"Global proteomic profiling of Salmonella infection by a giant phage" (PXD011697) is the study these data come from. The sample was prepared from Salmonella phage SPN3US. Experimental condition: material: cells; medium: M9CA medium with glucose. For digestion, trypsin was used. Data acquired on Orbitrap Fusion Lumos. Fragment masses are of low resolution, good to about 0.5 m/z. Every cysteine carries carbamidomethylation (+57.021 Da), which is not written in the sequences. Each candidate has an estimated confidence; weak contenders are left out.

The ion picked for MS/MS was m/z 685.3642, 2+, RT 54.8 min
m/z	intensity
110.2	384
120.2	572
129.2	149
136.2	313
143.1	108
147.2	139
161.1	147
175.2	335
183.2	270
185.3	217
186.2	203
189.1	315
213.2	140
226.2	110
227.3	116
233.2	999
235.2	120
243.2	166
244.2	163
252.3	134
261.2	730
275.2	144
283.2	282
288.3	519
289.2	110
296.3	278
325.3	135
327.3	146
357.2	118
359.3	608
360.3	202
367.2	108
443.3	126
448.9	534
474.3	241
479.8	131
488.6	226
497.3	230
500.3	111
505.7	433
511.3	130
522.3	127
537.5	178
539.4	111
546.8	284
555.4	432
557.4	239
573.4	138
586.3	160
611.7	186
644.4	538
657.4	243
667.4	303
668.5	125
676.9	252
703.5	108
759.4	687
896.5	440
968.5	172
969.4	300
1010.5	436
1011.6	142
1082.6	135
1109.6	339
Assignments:
* 110.2 = Imm-H
* 175.2 = y1
* 233.2 = a2
* 243.2 = b2-H2O
* 261.2 = b2
* 288.3 = y2
* 359.3 = y3
* 360.3 = b3
* 448.9 = y8++ or b8++
* 474.3 = y4 or b4
* 505.7 = y9++
* 555.4 = y10++ or y5-H2O
* 573.4 = y5
* 644.4 = y6
* 759.4 = y7
* 896.5 = y8
* 1010.5 = y9
* 1082.6 = b10
* 1109.6 = y10
Shortlist:
  FIVNHDAVDALR | 0.99
Modified residues: none; Elemental formula: C61H96N18O18; Explained intensity: 50%; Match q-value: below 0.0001; Order taken from the database: F1-I2, V8-D9